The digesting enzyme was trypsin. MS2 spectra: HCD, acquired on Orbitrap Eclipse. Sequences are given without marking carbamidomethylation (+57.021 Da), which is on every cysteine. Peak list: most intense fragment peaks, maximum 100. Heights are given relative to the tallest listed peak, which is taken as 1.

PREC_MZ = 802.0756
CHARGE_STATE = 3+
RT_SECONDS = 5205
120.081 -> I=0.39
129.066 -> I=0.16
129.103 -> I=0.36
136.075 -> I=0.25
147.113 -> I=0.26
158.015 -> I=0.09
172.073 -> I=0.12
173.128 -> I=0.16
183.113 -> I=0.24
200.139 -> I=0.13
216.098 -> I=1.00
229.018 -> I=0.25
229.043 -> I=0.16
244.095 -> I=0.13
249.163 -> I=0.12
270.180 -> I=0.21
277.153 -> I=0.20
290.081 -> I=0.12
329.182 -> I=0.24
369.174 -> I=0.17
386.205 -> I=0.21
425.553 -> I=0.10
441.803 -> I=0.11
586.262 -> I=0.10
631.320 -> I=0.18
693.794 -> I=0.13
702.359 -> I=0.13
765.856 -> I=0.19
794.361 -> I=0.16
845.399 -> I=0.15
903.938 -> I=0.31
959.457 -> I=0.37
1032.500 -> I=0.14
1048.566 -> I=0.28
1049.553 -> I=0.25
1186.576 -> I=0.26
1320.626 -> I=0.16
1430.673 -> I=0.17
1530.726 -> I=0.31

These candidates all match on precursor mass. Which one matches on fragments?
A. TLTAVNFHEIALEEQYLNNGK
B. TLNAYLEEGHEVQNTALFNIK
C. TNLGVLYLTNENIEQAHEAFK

Choice C, TNLGVLYLTNENIEQAHEAFK.

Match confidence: near certain, 99%
Ion assignments:
147.113 → y1 +K
183.113 → y3^2 +AF
631.320 → y5 +HE
702.359 → y6 +A
959.457 → y8 +EQ
1186.576 → y10 +NI
1530.726 → y13 +TNE
765.856 → y13^2
903.938 → y15^2 +YL
216.098 → b2 +TN
329.182 → b3 +L
386.205 → b4 +G
129.103 → y1-H2O
277.153 → y2-NH3
369.174 → b4-NH3
244.095 → int(NE)
270.180 → int(LGV)
120.081 → immonium F
136.075 → immonium Y